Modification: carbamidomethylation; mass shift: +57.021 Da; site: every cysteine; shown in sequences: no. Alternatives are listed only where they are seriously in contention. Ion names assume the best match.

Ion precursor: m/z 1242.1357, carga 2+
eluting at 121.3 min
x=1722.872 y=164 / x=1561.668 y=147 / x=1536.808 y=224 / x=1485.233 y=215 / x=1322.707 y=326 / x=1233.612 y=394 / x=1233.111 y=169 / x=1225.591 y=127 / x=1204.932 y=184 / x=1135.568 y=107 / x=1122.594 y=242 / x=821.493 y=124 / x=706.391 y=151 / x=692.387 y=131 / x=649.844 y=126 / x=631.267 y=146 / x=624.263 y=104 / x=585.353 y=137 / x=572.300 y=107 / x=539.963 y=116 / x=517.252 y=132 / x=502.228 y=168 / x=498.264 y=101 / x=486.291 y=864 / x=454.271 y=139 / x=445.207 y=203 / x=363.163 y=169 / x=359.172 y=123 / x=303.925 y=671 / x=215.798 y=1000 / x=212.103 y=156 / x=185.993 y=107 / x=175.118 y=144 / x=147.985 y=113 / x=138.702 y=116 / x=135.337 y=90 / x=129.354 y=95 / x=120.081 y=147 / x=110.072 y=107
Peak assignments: 486.291 is y4; 585.353 is y5; 821.493 is y7; 1122.594 is y9; 1322.707 is y11; 1536.808 is y13; 1722.872 is y14; 363.163 is b3; 445.207 is b4-NH3; 502.228 is b5-NH3; 631.267 is b6-NH3; 1233.111 is precursor-H2O++; 1233.612 is precursor-NH3++; 110.072 is imm(H); 120.081 is imm(F)
Proposed peptides:
  QSFVGEIWDVSLWDHVVPLEK | fairly high
Mods: none
Share of listed intensity explained: 44%
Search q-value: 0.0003
Protein match: Mucosal pentraxin (Mptx1, Q8R1M8)
Protein positions: 167-187

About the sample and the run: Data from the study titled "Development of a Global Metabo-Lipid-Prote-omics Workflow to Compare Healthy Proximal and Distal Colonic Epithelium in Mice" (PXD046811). The sample derives from Mus musculus. The sample: genotype: wild type; health: healthy. Peptides were generated by digestion with trypsin. Instrument = Q Exactive HF-X; fragmentation = HCD.